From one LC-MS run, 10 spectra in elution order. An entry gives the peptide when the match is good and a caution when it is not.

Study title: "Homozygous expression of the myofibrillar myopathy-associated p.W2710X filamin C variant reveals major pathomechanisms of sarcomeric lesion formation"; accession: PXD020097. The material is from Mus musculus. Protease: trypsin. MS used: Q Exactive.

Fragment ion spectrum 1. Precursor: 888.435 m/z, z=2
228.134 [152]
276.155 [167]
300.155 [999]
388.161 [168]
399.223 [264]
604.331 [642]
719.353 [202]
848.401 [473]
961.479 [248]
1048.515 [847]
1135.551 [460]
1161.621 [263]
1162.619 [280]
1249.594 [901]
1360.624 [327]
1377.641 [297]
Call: ADIVQNSSLEDSQIEK
Chance of being right: 0.99
Elemental formula: C73H122N20O31
Calculated monoisotopic mass: 1774.8585 Da
Bond coverage: 10 of 15
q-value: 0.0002
Protein match: Cytochrome b-c1 complex subunit 1, mitochondrial (Uqcrc1, Q9CZ13)
Position in protein: 148-163
Observed mass: 1774.855 Da
Termini: one end was not made by the enzyme
Assigned peaks: internal-VQ (228.134), y2 (276.155), b3 (300.155), b4 (399.223), y5 (604.331), y6 (719.353), y7 (848.401), y8 (961.479), y9 (1048.515), y10 (1135.551), y11 (1249.594), y12-NH3 (1360.624), y12 (1377.641)

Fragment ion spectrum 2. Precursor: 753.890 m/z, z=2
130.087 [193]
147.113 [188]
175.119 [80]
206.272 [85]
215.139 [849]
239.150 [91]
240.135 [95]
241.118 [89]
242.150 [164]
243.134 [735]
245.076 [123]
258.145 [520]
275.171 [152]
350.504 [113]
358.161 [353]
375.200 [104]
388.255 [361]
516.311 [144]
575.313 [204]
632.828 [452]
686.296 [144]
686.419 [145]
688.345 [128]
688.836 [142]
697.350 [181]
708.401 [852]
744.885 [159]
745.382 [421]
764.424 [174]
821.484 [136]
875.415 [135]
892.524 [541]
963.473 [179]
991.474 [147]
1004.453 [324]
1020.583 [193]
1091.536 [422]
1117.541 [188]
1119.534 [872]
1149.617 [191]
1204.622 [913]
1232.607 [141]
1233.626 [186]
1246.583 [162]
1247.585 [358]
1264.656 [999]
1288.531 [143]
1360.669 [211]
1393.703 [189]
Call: no confident match
Observed mass: 1505.765 Da

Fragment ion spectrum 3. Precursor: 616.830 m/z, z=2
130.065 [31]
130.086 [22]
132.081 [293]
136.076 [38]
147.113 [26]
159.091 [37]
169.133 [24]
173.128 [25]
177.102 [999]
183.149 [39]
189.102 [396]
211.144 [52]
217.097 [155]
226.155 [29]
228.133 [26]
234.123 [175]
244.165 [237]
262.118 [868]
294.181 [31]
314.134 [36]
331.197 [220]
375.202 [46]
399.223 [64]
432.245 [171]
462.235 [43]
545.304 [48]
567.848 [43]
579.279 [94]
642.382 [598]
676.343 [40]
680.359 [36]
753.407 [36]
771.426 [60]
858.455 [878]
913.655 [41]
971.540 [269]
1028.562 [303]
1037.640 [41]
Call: (cam)-FGISEPLTSPK
Chance of being right: 0.85
Elemental formula: C56H89N13O18
Calculated monoisotopic mass: 1231.6449 Da
Bond coverage: 9 of 10
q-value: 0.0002
Protein match: Titin (Ttn, A2ASS6)
Position in protein: 20861-20871
Observed mass: 1231.645 Da
Assigned peaks: y1-NH3 (130.086), y1 (147.113), a1 (177.102), internal-PL-CO (183.149), internal-PL (211.144), y2-H2O (226.155), a2 (234.123), y2 (244.165), b2 (262.118), internal-SEP (314.134), y3 (331.197), b3 (375.202), internal-PLTS (399.223), y4 (432.245), b4 (462.235), y6 (642.382), y7-H2O (753.407), y7 (771.426), y8 (858.455), y9 (971.540), y10 (1028.562)

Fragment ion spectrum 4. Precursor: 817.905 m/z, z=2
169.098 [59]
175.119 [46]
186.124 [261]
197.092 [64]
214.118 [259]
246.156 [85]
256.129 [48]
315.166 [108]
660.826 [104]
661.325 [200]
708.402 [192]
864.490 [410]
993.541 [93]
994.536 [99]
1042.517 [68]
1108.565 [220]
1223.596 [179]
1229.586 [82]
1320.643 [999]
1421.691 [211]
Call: NVTPDDEGVYSVIAR
Chance of being right: 0.99
Elemental formula: C70H111N19O26
Calculated monoisotopic mass: 1633.7948 Da
Bond coverage: 9 of 14
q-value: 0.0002
Protein match: Titin (Ttn, A2ASS6)
Position in protein: 9782-9796
Observed mass: 1633.795 Da
Termini: one end was not made by the enzyme
Assigned peaks: y1 (175.119), a2 (186.124), b2-NH3 (197.092), b2 (214.118), y2 (246.156), b3 (315.166), y12^2+ (660.826), y6 (708.402), y8 (864.490), y9 (993.541), y9 M+1 (994.536), y10 (1108.565), y11 (1223.596), y12 (1320.643), y13 (1421.691)

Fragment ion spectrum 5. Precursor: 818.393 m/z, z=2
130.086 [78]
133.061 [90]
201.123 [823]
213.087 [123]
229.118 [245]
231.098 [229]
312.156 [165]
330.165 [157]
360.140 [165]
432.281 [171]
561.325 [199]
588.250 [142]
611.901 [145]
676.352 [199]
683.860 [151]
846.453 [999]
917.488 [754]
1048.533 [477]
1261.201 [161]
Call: N(deam)LTEEMAGLDETIAK
Chance of being right: 0.98
Elemental formula: C68H114N16O28S
Calculated monoisotopic mass: 1634.7709 Da
Bond coverage: 8 of 14
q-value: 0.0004
Observed mass: 1634.771 Da
Assigned peaks: y1-NH3 (130.086), a2 (201.123), internal-TE-H2O (213.087), b2 (229.118), internal-TE (231.098), b3-H2O (312.156), b3 (330.165), internal-TEE (360.140), y4 (432.281), y5 (561.325), b5 (588.250), y6 (676.352), y8 (846.453), y9 (917.488), y10 (1048.533)

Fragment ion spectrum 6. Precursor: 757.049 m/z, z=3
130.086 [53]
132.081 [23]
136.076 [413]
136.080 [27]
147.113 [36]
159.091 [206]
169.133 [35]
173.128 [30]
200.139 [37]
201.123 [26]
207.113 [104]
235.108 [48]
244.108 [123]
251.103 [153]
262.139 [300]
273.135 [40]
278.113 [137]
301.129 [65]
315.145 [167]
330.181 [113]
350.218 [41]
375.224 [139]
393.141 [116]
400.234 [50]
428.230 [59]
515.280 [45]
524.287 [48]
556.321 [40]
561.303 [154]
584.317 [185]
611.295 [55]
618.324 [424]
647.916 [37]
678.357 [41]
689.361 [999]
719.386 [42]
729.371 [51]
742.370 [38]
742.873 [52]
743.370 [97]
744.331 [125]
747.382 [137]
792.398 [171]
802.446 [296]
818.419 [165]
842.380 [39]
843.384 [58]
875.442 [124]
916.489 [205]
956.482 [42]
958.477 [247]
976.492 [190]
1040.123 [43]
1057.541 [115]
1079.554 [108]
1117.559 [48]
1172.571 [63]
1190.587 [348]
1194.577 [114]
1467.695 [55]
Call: FSLVHYAGTVDYNIAGWLDK
Chance of being right: 0.99
Elemental formula: C107H153N25O30
Calculated monoisotopic mass: 2268.1215 Da
Bond coverage: 16 of 19
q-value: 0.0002
Observed mass: 2268.125 Da
Termini: one end was not made by the enzyme
Assigned peaks: y1-NH3 (130.086), imm(Y) (136.076), y1 (147.113), imm(W) (159.091), internal-SL-CO (173.128), internal-SL (201.123), a2 (207.113), b2 (235.108), internal-GW (244.108), y2 (262.139), internal-HY-CO (273.135), internal-YN (278.113), internal-HY (301.129), internal-AGW (315.145), b3-H2O (330.181), internal-LVH (350.218), y3 (375.224), internal-DYN (393.141), internal-IAGW (428.230), a5 (556.321), y4 (561.303), b5 (584.317), y5 (618.324), y6 (689.361), a6 (719.386), b6-H2O (729.371), b6 (747.382), y7 (802.446), b7 (818.419), b8 (875.442), y8 (916.489), b9-H2O (958.477), b9 (976.492), b10-H2O (1057.541), y9 (1079.554), b11-H2O (1172.571), b11 (1190.587), y10 (1194.577), b13 (1467.695)

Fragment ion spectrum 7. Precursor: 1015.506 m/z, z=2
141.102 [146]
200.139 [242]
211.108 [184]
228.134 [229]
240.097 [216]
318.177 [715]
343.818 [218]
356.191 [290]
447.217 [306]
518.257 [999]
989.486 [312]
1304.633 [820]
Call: NLQQEISDLTEQIAEGGK(cam)
Chance of being right: 0.20
Next best: NLQQEISDLTEQIAE(cam)GGK - 0.10
Same sequence; the site is what is uncertain.
Observed mass: 2028.997 Da
Assigned peaks (top candidate): a2 (200.139), b2-NH3 (211.108), b2 (228.134), y3 (318.177), b3 (356.191), y4 (447.217), y5 (518.257), y9 (989.486), y12 (1304.633)

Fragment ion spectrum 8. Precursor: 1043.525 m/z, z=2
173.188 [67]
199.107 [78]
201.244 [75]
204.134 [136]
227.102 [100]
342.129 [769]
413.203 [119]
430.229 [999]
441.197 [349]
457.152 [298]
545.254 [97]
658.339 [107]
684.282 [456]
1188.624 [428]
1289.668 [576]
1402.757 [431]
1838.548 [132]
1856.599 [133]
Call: GADPEDVITGAFK(fo)VLDPEGK
Chance of being right: 0.40
Observed mass: 2085.035 Da
Assigned peaks: internal-PE-CO (199.107), y2 (204.134), internal-PE (227.102), internal-DPE (342.129), y4-NH3 (413.203), y4 (430.229), internal-PEDV (441.197), internal-DPED (457.152), y5 (545.254), y6 (658.339), b7 (684.282), y11 (1188.624), y12 (1289.668), y13 (1402.757)

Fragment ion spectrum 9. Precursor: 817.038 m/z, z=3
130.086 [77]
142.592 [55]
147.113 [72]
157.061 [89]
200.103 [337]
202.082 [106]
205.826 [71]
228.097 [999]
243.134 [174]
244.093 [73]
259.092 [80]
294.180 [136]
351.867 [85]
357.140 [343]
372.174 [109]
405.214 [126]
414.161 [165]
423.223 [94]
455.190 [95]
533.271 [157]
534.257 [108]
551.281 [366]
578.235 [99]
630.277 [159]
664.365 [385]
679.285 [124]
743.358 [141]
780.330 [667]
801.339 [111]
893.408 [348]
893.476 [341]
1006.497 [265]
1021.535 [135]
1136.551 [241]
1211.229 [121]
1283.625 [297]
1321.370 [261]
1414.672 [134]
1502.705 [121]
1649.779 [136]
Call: (fo)-AGAEGSSNVFSMFDQTQIQEFK
Chance of being right: 0.90
Elemental formula: C106H157N27O38S
Calculated monoisotopic mass: 2448.0904 Da
Bond coverage: 15 of 21
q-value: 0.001
Protein match: Myosin regulatory light chain 11 (Myl11, P97457)
Position in protein: 10-31
Observed mass: 2448.092 Da
Assigned peaks: y1-NH3 (130.086), y1 (147.113), b2 (157.061), a3 (200.103), internal-SN (202.082), b3 (228.097), internal-DQ (244.093), y2 (294.180), b4 (357.140), y3-H2O (405.214), b5 (414.161), y3 (423.223), y4-H2O (533.271), y4-NH3 (534.257), y4 (551.281), y5 (664.365), b9 (801.339), y7 (893.476), y8 (1021.535), y9 (1136.551), y10 (1283.625), y11 (1414.672)

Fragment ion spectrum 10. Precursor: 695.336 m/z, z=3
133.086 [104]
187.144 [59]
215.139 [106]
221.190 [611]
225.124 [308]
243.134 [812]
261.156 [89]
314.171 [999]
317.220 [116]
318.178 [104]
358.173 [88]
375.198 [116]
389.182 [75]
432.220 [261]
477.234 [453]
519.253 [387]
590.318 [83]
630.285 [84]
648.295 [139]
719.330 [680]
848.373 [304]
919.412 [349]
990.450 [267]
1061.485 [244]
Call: (fo)-TLAYLFSGAAAAAEAESGGGGGK
Chance of being right: 0.90
Elemental formula: C90H138N24O33
Calculated monoisotopic mass: 2082.9858 Da
Bond coverage: 15 of 22
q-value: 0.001
Protein match: Myosin-1 (Myh1, Q5SX40)
Position in protein: 619-641
Observed mass: 2082.986 Da
Assigned peaks: a2 (215.139), b2-H2O (225.124), b2 (243.134), y3 (261.156), b3 (314.171), y4 (318.178), y5-NH3 (358.173), y5 (375.198), y6 (432.220), b4 (477.234), y7 (519.253), b5 (590.318), y8-H2O (630.285), y8 (648.295), y9 (719.330), y10 (848.373), y11 (919.412), y12 (990.450), y13 (1061.485)